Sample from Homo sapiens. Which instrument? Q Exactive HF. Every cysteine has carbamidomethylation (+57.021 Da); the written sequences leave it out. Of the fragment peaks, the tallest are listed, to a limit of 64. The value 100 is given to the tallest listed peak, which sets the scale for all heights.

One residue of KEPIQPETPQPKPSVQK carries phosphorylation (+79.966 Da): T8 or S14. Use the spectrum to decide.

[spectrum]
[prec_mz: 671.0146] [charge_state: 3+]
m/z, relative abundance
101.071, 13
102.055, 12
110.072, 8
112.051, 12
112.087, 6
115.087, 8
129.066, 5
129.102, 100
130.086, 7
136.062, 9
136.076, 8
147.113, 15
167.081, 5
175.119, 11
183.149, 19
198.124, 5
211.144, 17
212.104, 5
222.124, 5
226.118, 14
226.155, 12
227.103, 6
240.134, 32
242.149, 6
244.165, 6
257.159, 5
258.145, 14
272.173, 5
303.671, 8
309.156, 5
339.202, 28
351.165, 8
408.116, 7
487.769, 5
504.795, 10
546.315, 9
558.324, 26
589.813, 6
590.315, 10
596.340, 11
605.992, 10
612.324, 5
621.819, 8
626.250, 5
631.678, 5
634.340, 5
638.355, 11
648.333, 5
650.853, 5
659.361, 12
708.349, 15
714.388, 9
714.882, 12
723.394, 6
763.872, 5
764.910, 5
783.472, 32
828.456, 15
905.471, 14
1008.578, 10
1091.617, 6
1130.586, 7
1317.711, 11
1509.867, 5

The modification resides on T8; written in full, KEPIQPET(+79.97)PQPKPSVQK. The signal assigned to y9++ at 504.795, y5 at 558.324 and y7 at 783.472 is compatible with T8 and not with S14.

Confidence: 99%
What each peak is: 129.102 (y1-H2O), 240.134 (b2-H2O), 783.472 (y7), 339.202 (PIQ internal), 558.324 (y5), 147.113 (y1), 828.456 (y15-H3PO4++), 708.349 (y12++), 905.471 (b8-H3PO4), 258.145 (b2), 101.071 (imm(Q)), 659.361 (y12-H3PO4++), 102.055 (imm(E)), 638.355 (parent-H3PO4+++), 1317.711 (y12-H3PO4), 596.340 (b5), 504.795 (y9++), 1008.578 (y9), 546.315 (y10-H3PO4++), 130.086 (y1-NH3), 408.116 (PET(+79.97) internal), 1130.586 (b10-H3PO4), 723.394 (y13-H3PO4++), 1091.617 (y10-H3PO4), 257.159 (y2-H2O), 763.872 (y13-NH3++)